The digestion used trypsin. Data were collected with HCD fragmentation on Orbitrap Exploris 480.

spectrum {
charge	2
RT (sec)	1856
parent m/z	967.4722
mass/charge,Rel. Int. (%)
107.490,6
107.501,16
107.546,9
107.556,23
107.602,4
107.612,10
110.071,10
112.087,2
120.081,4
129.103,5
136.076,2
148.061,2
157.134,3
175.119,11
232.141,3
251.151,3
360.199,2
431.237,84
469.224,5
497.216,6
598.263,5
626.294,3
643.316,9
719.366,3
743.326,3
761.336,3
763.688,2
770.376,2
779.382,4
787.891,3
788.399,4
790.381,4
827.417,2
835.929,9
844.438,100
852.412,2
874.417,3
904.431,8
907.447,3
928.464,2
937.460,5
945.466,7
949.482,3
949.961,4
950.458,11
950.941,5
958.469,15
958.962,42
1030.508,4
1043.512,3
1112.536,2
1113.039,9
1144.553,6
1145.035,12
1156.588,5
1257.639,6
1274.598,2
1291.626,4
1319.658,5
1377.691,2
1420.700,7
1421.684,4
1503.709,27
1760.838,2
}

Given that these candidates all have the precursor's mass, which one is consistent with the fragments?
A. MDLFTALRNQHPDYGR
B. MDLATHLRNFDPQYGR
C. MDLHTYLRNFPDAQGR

Option: C; peptide: MDLHTYLRNFPDAQGR. Matched b and y ions by option: 5 for A, 5 for B and 18 for C.

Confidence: 99%
Fragment ions: y14^2 at 844.438, y4 at 431.237, precursor-NH3^2 at 958.962, b12 at 1503.709, precursor-H2O^2 at 958.469, y1 at 175.119, H immonium at 110.071, y6 at 643.316, y14-NH3^2 at 835.929, y8 at 904.431, y12-NH3 at 1420.700, b4 at 497.216, b9 at 1144.553, a4 at 469.224, b5 at 598.263, y11-NH3 at 1319.658, y10-NH3 at 1156.588, y7 at 790.381, b8 at 1030.508, F immonium at 120.081, y13^2 M+1 at 788.399, b10 at 1291.626, y13-NH3^2 at 779.382, y9-NH3 at 1043.512, y2 at 232.141, b6-H2O at 743.326, b6 at 761.336, y6-NH3 at 626.294, y13^2 at 787.891, b7 at 874.417, y12^2 at 719.366, internal-LH at 251.151, b10-NH3 at 1274.598, Y immonium at 136.076, R-NH3 immonium at 112.087, y3 at 360.199